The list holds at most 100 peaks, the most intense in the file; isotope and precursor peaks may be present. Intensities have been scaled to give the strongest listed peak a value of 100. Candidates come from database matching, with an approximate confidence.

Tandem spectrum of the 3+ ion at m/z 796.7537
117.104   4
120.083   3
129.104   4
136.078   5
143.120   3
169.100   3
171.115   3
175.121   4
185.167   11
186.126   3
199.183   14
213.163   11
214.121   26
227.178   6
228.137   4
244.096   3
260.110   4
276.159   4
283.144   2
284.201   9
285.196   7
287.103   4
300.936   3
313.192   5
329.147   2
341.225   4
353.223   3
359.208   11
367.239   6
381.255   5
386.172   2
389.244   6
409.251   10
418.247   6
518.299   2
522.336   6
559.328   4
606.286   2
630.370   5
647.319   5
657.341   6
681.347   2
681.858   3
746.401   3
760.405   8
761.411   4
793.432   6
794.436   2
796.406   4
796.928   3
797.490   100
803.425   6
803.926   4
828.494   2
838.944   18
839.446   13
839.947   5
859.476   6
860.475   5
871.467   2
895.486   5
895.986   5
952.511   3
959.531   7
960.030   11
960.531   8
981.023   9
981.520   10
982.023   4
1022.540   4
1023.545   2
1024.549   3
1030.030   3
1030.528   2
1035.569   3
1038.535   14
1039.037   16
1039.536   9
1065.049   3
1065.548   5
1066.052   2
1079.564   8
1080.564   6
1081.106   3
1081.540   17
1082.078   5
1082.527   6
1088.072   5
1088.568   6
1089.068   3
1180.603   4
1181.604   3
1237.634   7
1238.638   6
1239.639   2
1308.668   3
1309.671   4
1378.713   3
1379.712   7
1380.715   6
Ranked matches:
1. GGVVDGNIANLDDINKYASLPSR [0.99]
Formula: C102H166N30O36; Precursor error: +13.0 ppm; Explained intensity: 38%; Bond coverage: 15 of 22; Neutral mass: 2387.239 Da; Stretches of unproven order: G1-V3, D12-I14, N15-K16, S19-L20, P21-S22
Annotation:
- 136.08: Y immonium
- 175.12: y1
- 186.13: a3
- 214.12: b3
- 228.14: y4-NH3^2
- 285.20: a4
- 287.10: int DGN
- 313.19: b4
- 359.21: y3
- 386.17: int VDGN
- 559.33: y5
- 630.37: y6
- 681.35: y12-NH3^2
- 746.40: y13^2
- 793.43: y7
- 794.44: y7+i
- 803.43: y14^2
- 803.93: y14^2+i
- 838.94: y15^2
- 839.45: y15^2+i
- 839.95: y15^2+2i
- 895.49: y16^2
- 895.99: y16^2+i
- 952.51: y17^2
- 981.02: y18^2
- 981.52: y18^2+i
- 982.02: y18^2+2i
- 1030.03: y19-NH3^2
- 1030.53: y19-NH3^2+i
- 1035.57: y9
- 1038.54: y19^2
- 1039.04: y19^2+i
- 1039.54: y19^2+2i
- 1079.56: y20-NH3^2
- 1088.07: y20^2
- 1088.57: y20^2+i
- 1089.07: y20^2+2i
- 1378.71: y12
Probably mixed in: IVAAGTGYVLNDGSVR/2 at m/z 796.44, with b2 213.16, b3 284.20, y4 418.25, y6 647.32, y7 760.41, y8 859.48, y9 1022.54, y12 1237.63, y13 1308.67, y14 1379.71

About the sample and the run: Recorded for this sample: material: bacterial cells; medium: meat simulation medium; time: exponential growth phase. Protease for the digest: trypsin. Instrument: Q Exactive HF-X, HCD.